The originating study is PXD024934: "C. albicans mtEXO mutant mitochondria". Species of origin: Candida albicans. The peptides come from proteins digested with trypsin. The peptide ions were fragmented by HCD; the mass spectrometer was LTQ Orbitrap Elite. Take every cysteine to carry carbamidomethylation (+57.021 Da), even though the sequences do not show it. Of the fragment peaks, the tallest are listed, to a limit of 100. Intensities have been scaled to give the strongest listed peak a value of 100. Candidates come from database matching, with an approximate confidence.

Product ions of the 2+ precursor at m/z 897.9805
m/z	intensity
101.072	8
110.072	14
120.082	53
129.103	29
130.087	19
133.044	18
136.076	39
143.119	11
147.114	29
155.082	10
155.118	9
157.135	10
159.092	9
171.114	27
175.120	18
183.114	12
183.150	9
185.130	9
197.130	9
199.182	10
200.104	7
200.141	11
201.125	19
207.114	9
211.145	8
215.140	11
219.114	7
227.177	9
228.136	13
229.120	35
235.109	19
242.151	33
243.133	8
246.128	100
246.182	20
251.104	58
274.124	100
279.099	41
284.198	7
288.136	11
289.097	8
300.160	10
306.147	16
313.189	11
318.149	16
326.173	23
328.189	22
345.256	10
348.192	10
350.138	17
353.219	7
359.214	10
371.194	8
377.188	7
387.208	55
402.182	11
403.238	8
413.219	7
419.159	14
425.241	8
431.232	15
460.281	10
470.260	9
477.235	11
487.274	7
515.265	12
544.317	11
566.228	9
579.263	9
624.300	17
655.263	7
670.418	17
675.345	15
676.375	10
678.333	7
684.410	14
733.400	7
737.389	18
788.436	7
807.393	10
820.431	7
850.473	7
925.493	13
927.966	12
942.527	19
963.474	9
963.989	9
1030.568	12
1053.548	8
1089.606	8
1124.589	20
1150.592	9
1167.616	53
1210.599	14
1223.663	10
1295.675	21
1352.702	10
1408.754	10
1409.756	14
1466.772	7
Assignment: CLILGAPGYILFENSK 99%
Mods: only the fixed ones
Chemical formula: C83H131N19O23S
Explained intensity: 43%
Cleavages seen: 10 of 15
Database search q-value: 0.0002
From protein: Uncharacterized protein (CAALFM_C200540WA, Q5ACZ4)
Organism: Candida albicans
Order taken from the database: C1-L2, G5-A6, P7-Y9, N14-S15
Ions assigned:
274.12,b2
246.13,a2
387.21,b3
120.08,imm. F
1167.62,y10
136.08,imm. Y
242.15,internal-LGA
129.10,y1-H2O
147.11,y1
1295.68,y12
130.09,y1-NH3
737.39,y6
133.04,a1
624.30,y5
318.15,internal-PGY
431.23,internal-PGYI
1409.76,y13 iso1
544.32,internal-PGYIL
477.24,y4
1408.75,y13
359.21,a3
348.19,y3
1150.59,y10-NH3
284.20,internal-ILG
850.47,y7